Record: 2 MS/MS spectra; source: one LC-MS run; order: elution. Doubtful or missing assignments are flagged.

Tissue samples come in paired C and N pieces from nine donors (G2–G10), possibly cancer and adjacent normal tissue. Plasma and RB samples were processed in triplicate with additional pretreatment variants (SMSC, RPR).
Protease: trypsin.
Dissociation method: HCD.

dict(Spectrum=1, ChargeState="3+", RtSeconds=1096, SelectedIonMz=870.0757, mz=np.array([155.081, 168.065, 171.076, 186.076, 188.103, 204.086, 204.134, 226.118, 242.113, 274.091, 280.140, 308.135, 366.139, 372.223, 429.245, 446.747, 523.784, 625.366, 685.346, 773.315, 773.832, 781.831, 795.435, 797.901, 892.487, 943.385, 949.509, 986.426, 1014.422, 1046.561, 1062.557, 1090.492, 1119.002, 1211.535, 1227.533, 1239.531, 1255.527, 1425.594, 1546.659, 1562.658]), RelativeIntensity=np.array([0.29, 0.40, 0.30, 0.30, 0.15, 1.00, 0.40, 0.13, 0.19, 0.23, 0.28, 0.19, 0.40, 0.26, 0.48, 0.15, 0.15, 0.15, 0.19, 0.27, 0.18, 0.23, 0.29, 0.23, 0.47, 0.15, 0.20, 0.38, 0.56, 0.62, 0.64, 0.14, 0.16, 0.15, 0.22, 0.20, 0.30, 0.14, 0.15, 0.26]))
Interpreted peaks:
1046.561 y12
1014.422 b11
429.245 y5
892.487 y10
204.134 y2
986.426 a11
1255.527 b14
171.076 int(P(+15.99)G)
155.081 int(PG)
795.435 y9
773.315 b8
372.223 y4
1562.658 b17
781.831 b17(2+)
797.901 y18(2+)
1227.533 a14
949.509 y11
308.135 int(P(+15.99)GH)
242.113 int(P(+15.99)GA)
1119.002 b25(2+)
625.366 y7
523.784 y12(2+)
446.747 y10(2+)
943.385 b10
1425.594 b16
1090.492 b24(2+)
226.118 int(GPA)
Ranking:
#1 GDRGENGSP(+15.99)GAP(+15.99)GAP(+15.99)GHPGPP(+15.99)GPVGPAGK - very low, 30%
#2 GDRGENGSP(+15.99)GAPGAP(+15.99)GHP(+15.99)GPP(+15.99)GPVGPAGK - very low, 10%
The doubt is over which residue is modified.

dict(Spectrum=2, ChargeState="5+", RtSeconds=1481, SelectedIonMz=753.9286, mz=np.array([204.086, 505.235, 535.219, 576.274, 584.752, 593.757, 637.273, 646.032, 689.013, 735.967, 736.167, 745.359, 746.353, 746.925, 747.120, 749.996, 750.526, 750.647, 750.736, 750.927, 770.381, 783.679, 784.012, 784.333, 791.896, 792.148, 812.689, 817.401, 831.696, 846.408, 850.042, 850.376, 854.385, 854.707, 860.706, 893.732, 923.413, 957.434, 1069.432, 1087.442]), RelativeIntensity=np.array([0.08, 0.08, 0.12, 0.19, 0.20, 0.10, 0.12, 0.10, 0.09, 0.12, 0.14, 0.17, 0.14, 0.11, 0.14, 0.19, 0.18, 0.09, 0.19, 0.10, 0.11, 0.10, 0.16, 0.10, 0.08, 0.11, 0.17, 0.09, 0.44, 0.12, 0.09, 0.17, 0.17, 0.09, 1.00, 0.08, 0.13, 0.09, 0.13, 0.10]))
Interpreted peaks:
750.526 p-17(5+)
854.385 b16(2+)
746.353 y8
817.401 b8
957.434 b10-18
Ranking:
#1 ASSRRGSDASDFDLLETQ(+0.98)SAC(+57.02)SDTSESSAAGGQGNSR - low, 50%
#2 ASSRRGSDASDFDLLETQSAC(+57.02)SDTSESSAAGGQGNSR at M+1 - very low, 10%
Deamidation and a 13C precursor both add about 1 Da.